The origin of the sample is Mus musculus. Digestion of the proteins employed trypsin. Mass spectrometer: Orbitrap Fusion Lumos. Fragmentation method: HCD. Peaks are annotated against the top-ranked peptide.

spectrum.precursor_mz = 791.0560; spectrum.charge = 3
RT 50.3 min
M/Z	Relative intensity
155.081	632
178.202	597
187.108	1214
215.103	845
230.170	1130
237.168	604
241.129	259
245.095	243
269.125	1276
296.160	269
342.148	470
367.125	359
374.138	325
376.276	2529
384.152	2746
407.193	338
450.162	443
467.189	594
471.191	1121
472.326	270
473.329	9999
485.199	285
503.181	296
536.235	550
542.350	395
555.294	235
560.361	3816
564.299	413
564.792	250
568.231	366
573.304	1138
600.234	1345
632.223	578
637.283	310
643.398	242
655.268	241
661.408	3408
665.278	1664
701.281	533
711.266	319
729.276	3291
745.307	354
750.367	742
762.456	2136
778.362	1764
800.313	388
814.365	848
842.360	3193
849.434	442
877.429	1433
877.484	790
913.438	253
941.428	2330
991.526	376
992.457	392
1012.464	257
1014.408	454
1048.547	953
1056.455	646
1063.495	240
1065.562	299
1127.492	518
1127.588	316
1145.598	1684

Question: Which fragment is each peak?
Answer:
- internal-PG, 155.081
- a2, 187.108
- b2, 215.103
- tag ion, 230.170
- y2++, 237.168
- internal-PM[Oxidation], 245.095
- internal-PGN, 269.125
- internal-PPM[Oxidation], 342.148
- internal-PM[Oxidation]E, 374.138
- y1, 376.276
- internal-PGND, 384.152
- internal-PPM[Oxidation]E, 471.191
- y2, 473.329
- internal-PGNDT, 485.199
- internal-PM[Oxidation]EE, 503.181
- y3-H2O, 542.350
- y3, 560.361
- y9-H2O++, 564.299
- y9-NH3++, 564.792
- y9++, 573.304
- internal-PPM[Oxidation]EE, 600.234
- internal-PM[Oxidation]EEE, 632.223
- y4-H2O, 643.398
- y4, 661.408
- internal-PPM[Oxidation]EEE, 729.276
- internal-PM[Oxidation]EEEI, 745.307
- y5, 762.456
- y6, 877.484
- y7, 991.526
- b9, 1014.408
- y8, 1048.547
- b10-CH4SO, 1063.495
- b10, 1127.492
- y9-H2O, 1127.588
- y9, 1145.598

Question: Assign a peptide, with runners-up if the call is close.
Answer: DVAPPM[Oxidation]EEEIVPGNDTTSPK[TMT6plex] (very likely, 90%)

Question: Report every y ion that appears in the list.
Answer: y1, y2, y3, y4, y5, y6, y7, y8 and y9.

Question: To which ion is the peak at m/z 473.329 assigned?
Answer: m/z 473.329, ion y2, the last 2 residues (PK), charge 1+.